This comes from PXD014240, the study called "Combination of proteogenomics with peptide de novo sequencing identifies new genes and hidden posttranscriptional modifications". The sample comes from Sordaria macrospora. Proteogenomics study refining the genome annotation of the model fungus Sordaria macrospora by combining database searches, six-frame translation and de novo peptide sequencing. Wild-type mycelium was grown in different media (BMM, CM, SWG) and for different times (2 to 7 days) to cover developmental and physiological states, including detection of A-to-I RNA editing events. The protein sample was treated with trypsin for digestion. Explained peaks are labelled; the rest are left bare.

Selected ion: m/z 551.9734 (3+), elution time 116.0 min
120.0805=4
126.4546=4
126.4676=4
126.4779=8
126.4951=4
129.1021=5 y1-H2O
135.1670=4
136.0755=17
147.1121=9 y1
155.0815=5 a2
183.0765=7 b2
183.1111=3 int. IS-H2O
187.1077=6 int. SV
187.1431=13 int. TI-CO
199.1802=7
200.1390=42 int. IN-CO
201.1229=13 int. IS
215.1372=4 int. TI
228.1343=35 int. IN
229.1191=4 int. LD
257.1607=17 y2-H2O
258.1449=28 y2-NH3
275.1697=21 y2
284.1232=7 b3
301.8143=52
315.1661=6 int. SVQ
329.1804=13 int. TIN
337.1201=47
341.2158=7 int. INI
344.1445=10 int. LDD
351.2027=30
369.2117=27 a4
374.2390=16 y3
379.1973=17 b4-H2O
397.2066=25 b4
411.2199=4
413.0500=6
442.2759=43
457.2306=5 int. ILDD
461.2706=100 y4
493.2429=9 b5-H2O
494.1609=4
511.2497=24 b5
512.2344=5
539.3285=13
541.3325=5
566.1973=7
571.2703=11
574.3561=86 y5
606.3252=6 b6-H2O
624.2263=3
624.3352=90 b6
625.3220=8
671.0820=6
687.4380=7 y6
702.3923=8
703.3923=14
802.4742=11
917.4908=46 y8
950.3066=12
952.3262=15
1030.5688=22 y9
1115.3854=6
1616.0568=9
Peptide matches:
* (-17.03)-QATINILDDLISVQK 99%
PTMs: cyclisation to pyroglutamate on the N-terminus; Chemical formula: C73H124N18O25; Error: -0.1 ppm; Intensity explained: 67%; Precursor neutral mass: 1652.898 Da